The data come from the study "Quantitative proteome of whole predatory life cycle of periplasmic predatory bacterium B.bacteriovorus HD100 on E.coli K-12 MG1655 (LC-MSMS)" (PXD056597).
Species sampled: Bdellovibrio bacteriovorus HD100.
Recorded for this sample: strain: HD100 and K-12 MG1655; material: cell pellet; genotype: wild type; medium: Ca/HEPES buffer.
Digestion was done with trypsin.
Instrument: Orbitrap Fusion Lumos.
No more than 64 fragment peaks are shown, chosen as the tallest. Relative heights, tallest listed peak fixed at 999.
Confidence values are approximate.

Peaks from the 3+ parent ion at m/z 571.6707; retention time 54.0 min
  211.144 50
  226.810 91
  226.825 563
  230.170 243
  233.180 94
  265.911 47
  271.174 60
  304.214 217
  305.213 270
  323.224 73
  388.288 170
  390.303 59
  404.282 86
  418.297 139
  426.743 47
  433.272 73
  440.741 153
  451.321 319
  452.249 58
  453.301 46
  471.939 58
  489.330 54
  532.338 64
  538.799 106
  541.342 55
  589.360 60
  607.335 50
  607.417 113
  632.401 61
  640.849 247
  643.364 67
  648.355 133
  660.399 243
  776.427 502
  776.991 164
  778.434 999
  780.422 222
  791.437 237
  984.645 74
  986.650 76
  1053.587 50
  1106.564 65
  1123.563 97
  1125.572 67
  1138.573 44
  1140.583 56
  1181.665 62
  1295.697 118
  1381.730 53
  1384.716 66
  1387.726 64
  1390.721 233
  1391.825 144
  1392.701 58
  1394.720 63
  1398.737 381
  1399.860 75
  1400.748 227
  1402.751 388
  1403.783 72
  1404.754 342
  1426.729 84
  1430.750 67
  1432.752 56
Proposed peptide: [TMTpro]-LNGAMISDRK[TMTpro], probability 99%
PTMs: a TMTpro tag on the N-terminus and a TMTpro tag on K10 | Formula: C61[13C]14H131N17[15N]4O21S | Theoretical neutral mass: 1711.9900 Da | Bonds covered: 7 of 9 | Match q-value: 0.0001 | Measured neutral mass: 1711.990 Da | Order not fixed by the main ion series: I6-D8
Annotation:
  211.144 50 [?]
  226.810 91 [?]
  226.825 563 [?]
  230.170 243 [?]
  233.180 94 [?]
  265.911 47 [?]
  271.174 60 [?]
  304.214 217 [y2^2+]
  305.213 270 [cleaved tag]
  323.224 73 [?]
  388.288 170 [?]
  390.303 59 [a1]
  404.282 86 [?]
  418.297 139 [b1]
  426.743 47 [?]
  433.272 73 [?]
  440.741 153 [?]
  451.321 319 [y1]
  452.249 58 [?]
  453.301 46 [?]
  471.939 58 [?]
  489.330 54 [?]
  532.338 64 [b2]
  538.799 106 [?]
  541.342 55 [?]
  589.360 60 [b3]
  607.335 50 [?]
  607.417 113 [y2]
  632.401 61 [a4]
  640.849 247 [?]
  643.364 67 [b4-NH3]
  648.355 133 [y9^2+]
  660.399 243 [b4]
  776.427 502 [?]
  776.991 164 [?]
  778.434 999 [?]
  780.422 222 [?]
  791.437 237 [b5]
  984.645 74 [?]
  986.650 76 [?]
  1053.587 50 [y6]
  1106.564 65 [b8]
  1123.563 97 [?]
  1125.572 67 [?]
  1138.573 44 [?]
  1140.583 56 [?]
  1181.665 62 [y8]
  1295.697 118 [y9]
  1381.730 53 [?]
  1384.716 66 [?]
  1387.726 64 [?]
  1390.721 233 [?]
  1391.825 144 [?]
  1392.701 58 [?]
  1394.720 63 [?]
  1398.737 381 [?]
  1399.860 75 [?]
  1400.748 227 [?]
  1402.751 388 [?]
  1403.783 72 [?]
  1404.754 342 [?]
  1426.729 84 [?]
  1430.750 67 [?]
  1432.752 56 [?]